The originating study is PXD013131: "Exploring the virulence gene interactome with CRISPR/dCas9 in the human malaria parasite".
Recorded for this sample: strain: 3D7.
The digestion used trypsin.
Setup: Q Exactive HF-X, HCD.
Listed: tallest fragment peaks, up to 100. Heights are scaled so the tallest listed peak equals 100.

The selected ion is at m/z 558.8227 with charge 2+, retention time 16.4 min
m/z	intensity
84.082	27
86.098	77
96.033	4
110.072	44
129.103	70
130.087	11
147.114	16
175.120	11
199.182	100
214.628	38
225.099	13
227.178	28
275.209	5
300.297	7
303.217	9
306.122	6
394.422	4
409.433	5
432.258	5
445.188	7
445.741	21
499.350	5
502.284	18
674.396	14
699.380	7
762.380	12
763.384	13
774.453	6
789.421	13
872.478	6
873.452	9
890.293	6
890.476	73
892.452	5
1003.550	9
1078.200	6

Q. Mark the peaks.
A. {"y1": 147.114, "y2": 303.217, "y3": 432.258, "y5": 674.396, "y6": 789.421, "y7": 890.476, "y7(2+)": 445.741, "y8": 1003.550, "y8(2+)": 502.284, "b2": 227.178, "y1-H2O": 129.103, "y1-NH3": 130.087, "y7-H2O": 872.478, "y7-NH3": 873.452, "a2": 199.182, "Imm-K-NH3": 84.082, "Imm-L/I": 86.098}

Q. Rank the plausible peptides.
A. IITDNKERK
Conf.: confident, 99%
Other possibilities: none